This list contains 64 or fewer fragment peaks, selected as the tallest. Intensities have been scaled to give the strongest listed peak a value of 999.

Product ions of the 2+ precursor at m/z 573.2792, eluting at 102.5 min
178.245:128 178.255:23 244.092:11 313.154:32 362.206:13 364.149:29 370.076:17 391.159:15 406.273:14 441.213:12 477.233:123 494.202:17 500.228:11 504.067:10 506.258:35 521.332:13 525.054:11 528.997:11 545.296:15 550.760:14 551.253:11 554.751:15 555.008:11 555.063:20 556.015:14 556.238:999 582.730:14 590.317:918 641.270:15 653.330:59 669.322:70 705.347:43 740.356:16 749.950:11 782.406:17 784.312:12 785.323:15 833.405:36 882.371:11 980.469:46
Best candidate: AYEIIDQFF
ID confidence: almost certain, 99%
Modifications: none; Formula: C56H76N10O16; Error: -0.2 ppm; Explained intensity: 81%; Cleavages seen: 6 of 8; Precursor neutral mass: 1144.544 Da
Fragment assignments: 244.092: DQ internal, 313.154: y2, 364.149: b3, 391.159: DQF internal, 441.213: y3, 477.233: b4, 556.238: y4, 590.317: b5, 669.322: y5, 705.347: b6, 782.406: y6, 833.405: b7, 980.469: b8

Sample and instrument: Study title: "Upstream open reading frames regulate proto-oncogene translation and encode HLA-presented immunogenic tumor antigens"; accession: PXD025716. In terms of species, the sample is from Homo sapiens. Recorded for this sample: material: CD34-enriched hematopoietic progenitor cells from mobilized blood; clinical group: benign (no hematological malignancy); extract: HLA class I peptides (W6/32 immunoaffinity); method: nano-LC-MS/MS, Orbitrap Fusion Lumos, CID, positive. No enzymatic digestion preceded the measurement of these peptides. Fragmentation was done with CID.